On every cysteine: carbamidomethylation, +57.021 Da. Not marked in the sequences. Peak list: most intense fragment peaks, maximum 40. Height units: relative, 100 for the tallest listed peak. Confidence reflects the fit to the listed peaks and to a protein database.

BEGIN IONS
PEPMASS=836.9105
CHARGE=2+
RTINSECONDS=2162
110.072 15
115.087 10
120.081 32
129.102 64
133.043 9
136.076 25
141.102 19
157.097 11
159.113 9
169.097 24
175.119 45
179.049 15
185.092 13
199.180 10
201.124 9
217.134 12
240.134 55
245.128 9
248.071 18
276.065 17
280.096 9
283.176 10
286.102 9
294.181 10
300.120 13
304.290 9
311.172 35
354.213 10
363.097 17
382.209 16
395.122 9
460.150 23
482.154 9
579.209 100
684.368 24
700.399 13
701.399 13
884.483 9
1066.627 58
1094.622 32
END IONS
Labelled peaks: {"y2 +CT": 280.096, "y3 +D": 395.122, "y4 +S": 482.154, "y5 +P": 579.209, "b6": 684.368, "b8 +VT": 884.483, "b10 +PI": 1094.622, "a10": 1066.627, "internal-PSD": 300.120, "internal-SDC": 363.097, "internal-PSDC": 460.150, "Imm-C(cam)": 133.043}
Match: IGRIEDVTPIPSDCT - 0.80

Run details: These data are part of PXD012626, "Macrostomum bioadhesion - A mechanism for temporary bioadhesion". Organism of origin: Macrostomum lignano. Sample conditions: strain: DV1. The protease used was trypsin. Acquisition details: instrument Q Exactive, fragmentation HCD.